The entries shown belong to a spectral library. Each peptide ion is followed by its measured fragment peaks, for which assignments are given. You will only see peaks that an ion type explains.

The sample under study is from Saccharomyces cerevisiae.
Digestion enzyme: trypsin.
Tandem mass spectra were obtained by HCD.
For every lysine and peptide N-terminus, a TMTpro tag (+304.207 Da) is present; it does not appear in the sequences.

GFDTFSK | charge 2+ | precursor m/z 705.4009
Mz=305.214, rel=52, ann=cleaved tag
Mz=362.236, rel=28, ann=b1
Mz=451.320, rel=65, ann=y1
Mz=509.305, rel=21, ann=b2
Mz=538.353, rel=63, ann=y2
Mz=624.332, rel=100, ann=b3
Mz=685.421, rel=32, ann=y3
Mz=725.380, rel=40, ann=b4
Mz=786.468, rel=61, ann=y4
Mz=844.452, rel=22, ann=a5
Mz=872.448, rel=36, ann=b5
Mz=901.494, rel=24, ann=y5
Mz=959.479, rel=28, ann=b6
Match probability: 99%

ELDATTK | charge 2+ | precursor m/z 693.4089
Mz=305.214, rel=24, ann=cleaved tag
Mz=406.261, rel=11, ann=a1
Mz=434.256, rel=61, ann=b1
Mz=451.320, rel=41, ann=y1
Mz=519.346, rel=6, ann=a2
Mz=547.340, rel=29, ann=b2
Mz=552.367, rel=37, ann=y2
Mz=653.415, rel=32, ann=y3
Mz=662.368, rel=100, ann=b3
Mz=684.404, rel=11, ann=precursor-18^2
Mz=724.452, rel=67, ann=y4
Mz=733.405, rel=35, ann=b4
Mz=806.458, rel=6, ann=a5
Mz=816.442, rel=6, ann=b5-18
Mz=834.452, rel=38, ann=b5
Mz=839.479, rel=33, ann=y5
Mz=917.489, rel=10, ann=b6-18
Mz=935.500, rel=21, ann=b6
Mz=952.562, rel=38, ann=y6
Match probability: 99%

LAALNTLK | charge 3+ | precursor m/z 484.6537
Mz=198.087, rel=8, ann=NT-18 internal
Mz=216.098, rel=5, ann=NT internal
Mz=228.134, rel=6, ann=LN internal
Mz=305.214, rel=9, ann=cleaved tag
Mz=390.303, rel=5, ann=a1
Mz=418.299, rel=20, ann=b1
Mz=451.320, rel=100, ann=y1
Mz=489.336, rel=45, ann=b2
Mz=532.378, rel=6, ann=a3
Mz=560.373, rel=100, ann=b3
Mz=564.404, rel=30, ann=y2
Mz=645.462, rel=5, ann=a4
Mz=665.451, rel=8, ann=y3
Mz=673.457, rel=38, ann=b4
Mz=761.482, rel=4, ann=y4-18
Mz=762.468, rel=4, ann=y4-17
Mz=779.495, rel=3, ann=y4
Mz=787.500, rel=18, ann=b5
Mz=870.537, rel=3, ann=b6-18
Match probability: 99%